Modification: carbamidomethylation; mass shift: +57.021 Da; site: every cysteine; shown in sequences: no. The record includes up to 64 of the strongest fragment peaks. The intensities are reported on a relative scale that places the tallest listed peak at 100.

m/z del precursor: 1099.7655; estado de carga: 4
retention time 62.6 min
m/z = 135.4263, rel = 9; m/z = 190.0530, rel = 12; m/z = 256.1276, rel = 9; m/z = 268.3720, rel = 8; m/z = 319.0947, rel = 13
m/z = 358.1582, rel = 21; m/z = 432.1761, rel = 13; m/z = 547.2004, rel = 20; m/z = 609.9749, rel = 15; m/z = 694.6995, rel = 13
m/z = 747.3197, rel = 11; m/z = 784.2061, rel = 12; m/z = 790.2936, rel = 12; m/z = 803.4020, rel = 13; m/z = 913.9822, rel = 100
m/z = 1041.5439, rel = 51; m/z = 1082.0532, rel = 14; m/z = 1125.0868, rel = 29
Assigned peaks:
190.0530  b1
256.1276  int(PGT)
319.0947  b2
358.1582  int(ELD)
432.1761  b3
547.2004  b4
694.6995  y20 3+
747.3197  b6
913.9822  y17 2+
1041.5439  y20 2+
Peptide call: (ac)-M(ox)ELDLSPPHLSSS(ph)PEDLCPAPGTPPGTPRPPDTPLPEEVK
Est. probability: 40%
Competing matches: (ac)-M(ox)ELDLSPPHLSS(ph)SPEDLCPAPGTPPGTPRPPDTPLPEEVK, 10%; (ac)-M(ox)ELDLSPPHLS(ph)SSPEDLCPAPGTPPGTPRPPDTPLPEEVK, 10%; anything else, 40%
The peaks do not settle the modification site.
Neutral mass: 4395.033 Da

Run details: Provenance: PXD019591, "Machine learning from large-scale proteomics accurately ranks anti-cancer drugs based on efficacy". The sample under study is from Homo sapiens. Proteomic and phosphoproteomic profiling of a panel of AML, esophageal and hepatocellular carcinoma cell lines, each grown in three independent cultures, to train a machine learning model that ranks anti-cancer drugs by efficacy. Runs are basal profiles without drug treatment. Recorded for this sample: material: cancer cell line. The digest was prepared with trypsin. Mass spectrometer used: Q Exactive Plus.